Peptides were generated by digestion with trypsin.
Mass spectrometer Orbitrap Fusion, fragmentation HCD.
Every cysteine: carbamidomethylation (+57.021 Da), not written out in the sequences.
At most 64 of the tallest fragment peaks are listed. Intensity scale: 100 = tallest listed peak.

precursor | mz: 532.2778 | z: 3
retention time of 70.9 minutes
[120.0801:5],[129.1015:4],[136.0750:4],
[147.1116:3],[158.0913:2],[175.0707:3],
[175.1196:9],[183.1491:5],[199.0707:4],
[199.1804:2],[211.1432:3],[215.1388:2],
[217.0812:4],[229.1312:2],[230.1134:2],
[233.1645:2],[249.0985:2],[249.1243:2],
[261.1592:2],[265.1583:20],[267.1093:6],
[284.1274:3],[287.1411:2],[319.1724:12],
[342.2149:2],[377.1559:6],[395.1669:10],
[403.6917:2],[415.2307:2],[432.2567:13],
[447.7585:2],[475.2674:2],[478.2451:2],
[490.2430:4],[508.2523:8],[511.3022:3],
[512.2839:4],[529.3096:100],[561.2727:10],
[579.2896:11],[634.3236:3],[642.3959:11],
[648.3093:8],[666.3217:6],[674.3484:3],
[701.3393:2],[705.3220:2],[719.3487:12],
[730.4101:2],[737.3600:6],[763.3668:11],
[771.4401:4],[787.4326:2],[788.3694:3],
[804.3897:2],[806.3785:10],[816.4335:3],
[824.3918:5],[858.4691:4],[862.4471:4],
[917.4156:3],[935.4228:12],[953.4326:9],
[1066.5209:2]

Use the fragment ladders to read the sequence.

The precursor at m/z 532.2778, charge 3+, has a neutral mass of 1593.812 Da.

y-ion ladder, read starting at the C-terminus, from H2O plus a proton (19.018):
y1 175.1196: +156.1018 = R
y3 319.1724: +144.0528 = a gap, perhaps G + S
y4 432.2567: +113.0843 = L/I
y5 529.3096: +97.0529 = P
y6 642.3959: +113.0863 = L/I
y7 771.4401: +129.0442 = E
y8 858.4691: +87.0290 = S
Gap between the last y ion and the whole peptide (MH+): 736.35 = a gap, left open

b series read N-terminus first; origin at a proton (1.007):
b2 267.1093: +266.1020 = a gap, perhaps E + H
b3 395.1669: +128.0576 = Q
b4 508.2523: +113.0854 = L/I
b5 579.2896: +71.0373 = A
b6 666.3217: +87.0321 = S
b7 737.3600: +71.0383 = A
b8 824.3918: +87.0318 = S
b9 953.4326: +129.0408 = E
b10 1066.5209: +113.0883 = L/I

So far the sequence reads {266.1020}QLASASELPL{144.0528}R, with masses in place of the unread parts. Read L as L or I.

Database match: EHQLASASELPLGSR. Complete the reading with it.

Gap 266.1020 -> EH (266.102)
Gap 144.0528 -> GS (144.053)
Its calculated mass is 1593.811 Da, and the precursor gives 1593.812.

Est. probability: 99%
Interpreted peaks: 175.12 [y1], 319.17 [y3], 432.26 [y4], 529.31 [y5], 265.16 [y5 2+], 642.40 [y6], 771.44 [y7], 858.47 [y8], 267.11 [b2], 395.17 [b3], 508.25 [b4], 579.29 [b5], 666.32 [b6], 737.36 [b7], 824.39 [b8], 953.43 [b9], 1066.52 [b10], 158.09 [y1-NH3], 415.23 [y4-NH3], 511.30 [y5-H2O], 512.28 [y5-NH3], 249.10 [b2-H2O], 377.16 [b3-H2O], 490.24 [b4-H2O], 648.31 [b6-H2O], 719.35 [b7-H2O], 806.38 [b8-H2O], 403.69 [b8-H2O 2+], 935.42 [b9-H2O], 183.15 [int(LP-CO)], 199.07 [int(SE-H2O)], 211.14 [int(LP)], 217.08 [int(SE)], 230.11 [int(ASA)]